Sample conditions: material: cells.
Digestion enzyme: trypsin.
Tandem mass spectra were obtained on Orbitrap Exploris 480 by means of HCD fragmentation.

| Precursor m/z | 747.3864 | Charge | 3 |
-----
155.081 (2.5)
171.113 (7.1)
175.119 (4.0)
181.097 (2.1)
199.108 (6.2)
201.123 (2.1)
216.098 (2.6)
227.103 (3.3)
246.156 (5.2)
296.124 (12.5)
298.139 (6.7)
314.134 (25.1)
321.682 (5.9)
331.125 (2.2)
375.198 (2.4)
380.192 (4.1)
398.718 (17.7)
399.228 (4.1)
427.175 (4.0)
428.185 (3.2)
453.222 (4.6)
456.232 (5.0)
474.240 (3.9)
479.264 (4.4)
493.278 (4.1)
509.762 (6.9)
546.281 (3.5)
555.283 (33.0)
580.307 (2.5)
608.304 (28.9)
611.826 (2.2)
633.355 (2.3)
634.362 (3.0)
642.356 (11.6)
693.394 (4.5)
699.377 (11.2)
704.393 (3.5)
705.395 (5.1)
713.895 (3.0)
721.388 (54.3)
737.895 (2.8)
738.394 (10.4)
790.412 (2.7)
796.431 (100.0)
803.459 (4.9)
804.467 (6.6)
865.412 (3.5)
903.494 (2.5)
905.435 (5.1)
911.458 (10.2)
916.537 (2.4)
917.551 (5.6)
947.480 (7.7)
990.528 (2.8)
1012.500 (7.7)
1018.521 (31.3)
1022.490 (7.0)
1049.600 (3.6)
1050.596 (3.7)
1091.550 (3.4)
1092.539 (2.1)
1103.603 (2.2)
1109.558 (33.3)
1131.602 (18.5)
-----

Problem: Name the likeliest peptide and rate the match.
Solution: IDIHEIPEALPTDPGPGLEAR
Confidence: confident

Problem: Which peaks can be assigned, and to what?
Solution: 155.081 = PG internal | 171.113 = GL internal | 175.119 = y1+ | 181.097 = PT-H2O internal | 199.108 = PT internal | 201.123 = a2+ | 227.103 = PE internal | 246.156 = y2+ | 296.124 = PTD-H2O internal | 298.139 = PEA internal | 314.134 = PTD internal | 321.682 = y6++ | 375.198 = y3+ | 380.192 = IHE internal | 398.718 = y8++ | 456.232 = y9++ | 474.240 = b8++ | 479.264 = b4+ | 493.278 = IHEI internal | 509.762 = b9++ | 546.281 = y11-H2O++ | 555.283 = y11++ | 580.307 = a5+ | 608.304 = b5+ | 611.826 = y12++ | 642.356 = y6+ | 693.394 = a6+ | 699.377 = y7+ | 721.388 = b6+ | 796.431 = y8+ | 911.458 = y9+ | 947.480 = b8+ | 990.528 = a9+ | 1012.500 = y10+ | 1018.521 = b9+ | 1091.550 = y11-H2O+ | 1092.539 = y11-NH3+ | 1103.603 = a10+ | 1109.558 = y11+ | 1131.602 = b10+
Apparently also in the isolation window: QSDLMIVAGTLTNK/2 at m/z 745.90, with 216.098 = b2+ | 331.125 = b3+ | 633.355 = y6+ | 704.393 = y7+ | 803.459 = y8+